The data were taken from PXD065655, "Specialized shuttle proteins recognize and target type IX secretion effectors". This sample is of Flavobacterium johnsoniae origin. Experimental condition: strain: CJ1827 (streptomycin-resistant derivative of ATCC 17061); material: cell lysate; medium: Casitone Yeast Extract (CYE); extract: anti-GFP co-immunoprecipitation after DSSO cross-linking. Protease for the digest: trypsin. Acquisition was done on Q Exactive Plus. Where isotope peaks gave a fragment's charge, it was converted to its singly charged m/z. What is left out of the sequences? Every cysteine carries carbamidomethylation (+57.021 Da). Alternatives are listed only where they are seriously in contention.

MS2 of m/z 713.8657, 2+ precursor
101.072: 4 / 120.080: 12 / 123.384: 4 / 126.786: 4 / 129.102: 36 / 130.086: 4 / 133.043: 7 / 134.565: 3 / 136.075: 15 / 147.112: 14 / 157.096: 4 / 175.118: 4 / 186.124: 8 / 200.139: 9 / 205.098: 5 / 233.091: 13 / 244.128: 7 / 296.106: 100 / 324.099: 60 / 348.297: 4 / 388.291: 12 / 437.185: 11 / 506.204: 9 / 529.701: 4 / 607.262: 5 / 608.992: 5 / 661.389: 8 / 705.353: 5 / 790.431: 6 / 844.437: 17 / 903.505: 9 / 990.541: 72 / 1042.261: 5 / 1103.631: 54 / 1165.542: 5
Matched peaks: y1 +K = 147.11, y3 +KL = 388.29, y6 +SAD = 661.39, y7 +E = 790.43, y8 +L = 903.51, y9 +S = 990.54, y10 +I = 1103.63, b2 +CY = 324.10, b3 +I = 437.19, y1-H2O = 129.10, y1-NH3 = 130.09, b4-H2O = 506.20, a1 = 133.04, a2 = 296.11, parent-NH3++ = 705.35, int DK = 244.13, immonium Y = 136.08
Likeliest peptide: CYISLESADKLK
How sure: 0.99
PTMs: only the fixed ones
Formula: C62H103N15O21S
Explained intensity: 79%
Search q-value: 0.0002
Precursor neutral mass: 1425.717 Da